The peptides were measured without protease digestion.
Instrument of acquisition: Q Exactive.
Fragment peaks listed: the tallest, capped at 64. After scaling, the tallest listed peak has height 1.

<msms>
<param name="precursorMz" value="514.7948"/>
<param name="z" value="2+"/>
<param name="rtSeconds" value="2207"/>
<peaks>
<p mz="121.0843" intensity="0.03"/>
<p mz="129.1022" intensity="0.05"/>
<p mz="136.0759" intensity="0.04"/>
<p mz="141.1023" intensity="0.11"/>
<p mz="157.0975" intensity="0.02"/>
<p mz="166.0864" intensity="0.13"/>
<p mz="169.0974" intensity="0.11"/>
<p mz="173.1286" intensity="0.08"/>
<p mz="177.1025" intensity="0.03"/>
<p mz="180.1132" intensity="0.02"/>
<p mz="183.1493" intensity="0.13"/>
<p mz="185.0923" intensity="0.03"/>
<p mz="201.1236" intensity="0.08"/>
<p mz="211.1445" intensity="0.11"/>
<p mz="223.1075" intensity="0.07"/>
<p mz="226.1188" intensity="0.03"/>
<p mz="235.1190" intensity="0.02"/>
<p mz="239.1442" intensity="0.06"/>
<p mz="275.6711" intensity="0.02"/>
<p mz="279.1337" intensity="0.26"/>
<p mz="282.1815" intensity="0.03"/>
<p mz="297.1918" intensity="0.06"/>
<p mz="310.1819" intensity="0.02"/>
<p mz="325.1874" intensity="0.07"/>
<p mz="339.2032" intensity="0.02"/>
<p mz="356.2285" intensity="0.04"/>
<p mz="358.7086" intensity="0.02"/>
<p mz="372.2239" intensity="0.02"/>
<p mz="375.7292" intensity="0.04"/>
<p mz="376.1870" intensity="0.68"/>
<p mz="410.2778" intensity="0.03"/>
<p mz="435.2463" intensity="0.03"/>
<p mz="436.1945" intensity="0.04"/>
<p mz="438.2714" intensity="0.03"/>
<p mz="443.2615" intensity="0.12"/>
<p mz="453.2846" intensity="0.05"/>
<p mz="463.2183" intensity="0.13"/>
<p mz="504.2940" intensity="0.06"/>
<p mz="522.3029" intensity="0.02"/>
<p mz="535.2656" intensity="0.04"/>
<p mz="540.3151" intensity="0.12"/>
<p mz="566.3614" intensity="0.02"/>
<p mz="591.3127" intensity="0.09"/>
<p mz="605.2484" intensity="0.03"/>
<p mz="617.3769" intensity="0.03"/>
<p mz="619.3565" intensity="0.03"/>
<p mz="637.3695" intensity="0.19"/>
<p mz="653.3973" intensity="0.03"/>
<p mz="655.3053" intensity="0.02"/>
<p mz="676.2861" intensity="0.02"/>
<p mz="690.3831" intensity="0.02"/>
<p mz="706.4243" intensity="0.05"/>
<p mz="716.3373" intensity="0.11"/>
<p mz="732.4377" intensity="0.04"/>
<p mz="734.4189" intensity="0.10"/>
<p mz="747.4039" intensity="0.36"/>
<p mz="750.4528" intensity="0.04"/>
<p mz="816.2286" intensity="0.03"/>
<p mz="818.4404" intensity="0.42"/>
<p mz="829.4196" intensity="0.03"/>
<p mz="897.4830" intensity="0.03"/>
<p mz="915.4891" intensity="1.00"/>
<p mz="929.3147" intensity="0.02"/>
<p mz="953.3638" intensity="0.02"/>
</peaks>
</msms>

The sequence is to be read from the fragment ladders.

In neutral form, the 2+ precursor at m/z 514.7948 has a mass of 1027.575 Da.

y-ion ladder, read starting at the C-terminus, from H2O plus a proton (19.018):
y2 279.1337: +260.1159 = tentatively L/I + M(+15.99), or P + Y, order unknown
y3 376.1870: +97.0533 = P
y4 463.2183: +87.0313 = S
y5 591.3127: +128.0944 = K
y6 690.3831: +99.0704 = V
y7 747.4039: +57.0208 = G
y8 818.4404: +71.0365 = A
y9 915.4891: +97.0487 = P
What remains between the final y ion and the whole peptide (MH+)? 113.09 = L/I

b-ion ladder, read starting at the N-terminus, from a single proton (1.007):
b2 211.1445: +210.1372 = tentatively L/I + P, order unknown
b3 282.1815: +71.0370 = A
b4 339.2032: +57.0217 = G
b5 438.2714: +99.0682 = V
b6 566.3614: +128.0900 = K
b7 653.3973: +87.0359 = S
b8 750.4528: +97.0555 = P
MH+ less water exceeds the last b ion by 260.12, corresponding to tentatively L/I + M(+15.99), or P + Y, order unknown

These singly charged ions give only part of the sequence: LPAGVKSP{260.1159}. I and L are not distinguished.

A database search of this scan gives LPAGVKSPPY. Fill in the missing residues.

260.1159 = PY (calculated 260.116)
The peptide's calculated mass is 1027.570 Da.

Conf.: confident, 99%
Fragment assignments: [(129.1022, "internal GV-CO"), (136.0759, "immonium Y"), (141.1023, "internal PA-CO"), (157.0975, "internal GV"), (169.0974, "internal PA"), (183.1493, "a2"), (185.0923, "internal SP"), (211.1445, "b2"), (226.1188, "internal PAG"), (279.1337, "y2"), (282.1815, "b3"), (325.1874, "internal PAGV"), (339.2032, "b4"), (356.2285, "internal AGVK"), (372.2239, "internal GVKS"), (375.7292, "b8^2"), (376.1870, "y3"), (410.2778, "a5"), (438.2714, "b5"), (453.2846, "internal PAGVK"), (463.2183, "y4"), (540.3151, "internal PAGVKS"), (566.3614, "b6"), (591.3127, "y5"), (653.3973, "b7"), (690.3831, "y6"), (732.4377, "b8-H2O"), (747.4039, "y7"), (750.4528, "b8"), (818.4404, "y8"), (897.4830, "y9-H2O"), (915.4891, "y9")]